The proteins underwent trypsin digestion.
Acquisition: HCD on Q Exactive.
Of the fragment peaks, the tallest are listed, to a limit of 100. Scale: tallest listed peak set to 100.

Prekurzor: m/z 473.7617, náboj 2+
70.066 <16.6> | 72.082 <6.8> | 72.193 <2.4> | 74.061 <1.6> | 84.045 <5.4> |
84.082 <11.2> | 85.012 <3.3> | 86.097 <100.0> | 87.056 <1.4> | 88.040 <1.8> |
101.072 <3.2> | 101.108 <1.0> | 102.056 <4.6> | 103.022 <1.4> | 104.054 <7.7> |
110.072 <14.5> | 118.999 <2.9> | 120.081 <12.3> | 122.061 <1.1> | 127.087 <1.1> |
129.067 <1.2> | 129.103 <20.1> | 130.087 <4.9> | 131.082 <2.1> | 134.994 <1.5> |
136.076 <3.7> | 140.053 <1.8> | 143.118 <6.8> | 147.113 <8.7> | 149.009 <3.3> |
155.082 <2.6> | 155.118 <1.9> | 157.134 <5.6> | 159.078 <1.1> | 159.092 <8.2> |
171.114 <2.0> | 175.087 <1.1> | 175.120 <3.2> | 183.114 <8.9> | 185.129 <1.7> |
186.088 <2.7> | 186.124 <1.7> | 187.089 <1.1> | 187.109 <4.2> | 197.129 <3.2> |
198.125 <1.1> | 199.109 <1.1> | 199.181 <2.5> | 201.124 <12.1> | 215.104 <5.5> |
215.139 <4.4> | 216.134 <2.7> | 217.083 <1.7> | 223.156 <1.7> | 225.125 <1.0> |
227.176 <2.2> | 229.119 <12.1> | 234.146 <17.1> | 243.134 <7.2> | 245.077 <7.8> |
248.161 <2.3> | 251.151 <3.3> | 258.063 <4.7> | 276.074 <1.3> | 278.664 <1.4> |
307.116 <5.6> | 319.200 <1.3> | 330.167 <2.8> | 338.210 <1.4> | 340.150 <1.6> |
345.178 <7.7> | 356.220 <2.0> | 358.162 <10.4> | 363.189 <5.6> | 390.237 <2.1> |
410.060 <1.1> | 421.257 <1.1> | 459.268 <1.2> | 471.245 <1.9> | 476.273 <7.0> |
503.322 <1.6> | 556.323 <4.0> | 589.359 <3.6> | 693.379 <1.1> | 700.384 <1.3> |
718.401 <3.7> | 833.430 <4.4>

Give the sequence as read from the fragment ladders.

A neutral mass of 945.509 Da follows from the precursor at m/z 473.7617 with charge 2+.

y fragments, read from the C-terminus, starting with one water and one proton (19.018):
y1 147.113: +128.095 = K
y2 234.146: +87.033 = S
y3 363.189: +129.043 = E
y4 476.273: +113.084 = L/I
y5 589.359: +113.086 = L/I
y6 718.401: +129.042 = E
y7 833.430: +115.029 = D
What is left from the last y ion to MH+: 113.09 = L/I

b ions: N-terminus first, starting mass one proton (1.007):
b2 229.119: +228.112 = possibly D + L/I, or E + V, or M + P (order not shown)
b3 358.162: +129.043 = E
b4 471.245: +113.083 = L/I

Assigned peptide LDELLESK, theoretical mass 945.502 Da. The ladders do not distinguish L from I.

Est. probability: 99%
Marked peaks: y1 = 147.113; y2 = 234.146; y3 = 363.189; y4 = 476.273; y5 = 589.359; y6 = 718.401; y7 = 833.430; b2 = 229.119; b3 = 358.162; b4 = 471.245; y1-H2O = 129.103; y1-NH3 = 130.087; y2-H2O = 216.134; y3-H2O = 345.178; y6-H2O = 700.384; b3-H2O = 340.150; a2 = 201.124; a3 = 330.167; int LL-CO = 199.181; int EL-CO = 215.139; int ES = 217.083; int EL-H2O = 225.125; int LL = 227.176; int EL = 243.134; int DE = 245.077; int ELL-H2O = 338.210; int ELL = 356.220; imm(E-H2O) = 84.045; imm(K-NH3) = 84.082; imm(L/I) = 86.097; imm(D) = 88.040; imm(K) = 101.108; imm(E) = 102.056